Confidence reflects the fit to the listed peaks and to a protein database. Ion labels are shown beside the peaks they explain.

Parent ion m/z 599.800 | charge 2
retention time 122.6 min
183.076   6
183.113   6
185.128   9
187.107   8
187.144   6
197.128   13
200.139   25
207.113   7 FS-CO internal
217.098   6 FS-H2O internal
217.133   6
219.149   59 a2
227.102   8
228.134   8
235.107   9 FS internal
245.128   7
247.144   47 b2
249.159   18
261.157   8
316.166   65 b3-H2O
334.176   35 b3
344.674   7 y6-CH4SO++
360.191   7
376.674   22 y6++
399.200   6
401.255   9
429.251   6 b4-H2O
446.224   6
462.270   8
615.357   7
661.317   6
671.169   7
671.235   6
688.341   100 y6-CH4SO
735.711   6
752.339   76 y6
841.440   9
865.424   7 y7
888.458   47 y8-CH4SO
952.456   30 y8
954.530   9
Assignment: VFSIPAM[+15.9949]FDR (0.90)
Formula: C55H83N13O15S; Explained intensity: 71%; Bonds covered: 3 of 9; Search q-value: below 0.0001; From protein: Endonuclease/exonuclease/phosphatase domain-containing protein (CT0957, Q8KDT7); Neutral mass: 1197.585 Da

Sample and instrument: Species: Chlorobaculum tepidum TLS. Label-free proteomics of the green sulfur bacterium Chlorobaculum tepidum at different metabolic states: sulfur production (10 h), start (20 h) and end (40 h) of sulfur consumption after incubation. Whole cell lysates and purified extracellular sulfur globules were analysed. The sample: material: whole cell lysate; time: 40 hours post incubation. Proteolytic enzyme: trypsin. Fragmentation was carried out by HCD.